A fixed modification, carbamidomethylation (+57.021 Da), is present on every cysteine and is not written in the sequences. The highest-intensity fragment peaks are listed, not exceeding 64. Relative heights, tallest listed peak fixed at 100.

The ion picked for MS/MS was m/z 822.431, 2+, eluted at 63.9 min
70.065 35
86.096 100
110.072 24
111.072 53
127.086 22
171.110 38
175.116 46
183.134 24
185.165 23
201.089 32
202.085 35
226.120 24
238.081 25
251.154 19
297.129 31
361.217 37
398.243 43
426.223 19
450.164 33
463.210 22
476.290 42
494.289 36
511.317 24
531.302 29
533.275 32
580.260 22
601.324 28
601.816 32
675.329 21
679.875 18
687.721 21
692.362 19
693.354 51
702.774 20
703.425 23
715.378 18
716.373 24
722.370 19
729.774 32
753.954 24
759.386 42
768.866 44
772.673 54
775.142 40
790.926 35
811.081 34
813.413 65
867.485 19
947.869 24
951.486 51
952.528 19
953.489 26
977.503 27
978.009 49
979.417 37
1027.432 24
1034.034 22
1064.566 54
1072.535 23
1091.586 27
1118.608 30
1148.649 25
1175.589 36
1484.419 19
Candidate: EAIEHLGADSFLVSR (90%)
Modified residues: none
Theoretical neutral mass: 1642.8315 Da
Share of listed intensity explained: 25%
Bonds covered: 6 of 14
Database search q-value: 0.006
Measured neutral mass: 1642.847 Da
Ion assignments:
L/I immonium	86.096
p-H2O++	813.413
y10+	1064.566
b6+	693.354
y9+	951.486
y1+	175.116
y3+	361.217
b2+	201.089
y11++	601.324
H immonium	110.072
y13++	722.370

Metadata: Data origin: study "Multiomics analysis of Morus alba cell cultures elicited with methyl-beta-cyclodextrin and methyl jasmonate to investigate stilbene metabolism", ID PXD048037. Sample: Morus alba. Experimental condition: material: suspension culture cells; extract: total protein, phenol extraction, tryptic digest. Proteins were cut into peptides with trypsin. MS instrument: 6550 iFunnel Q-TOF LC/MS | fragmentation: CID.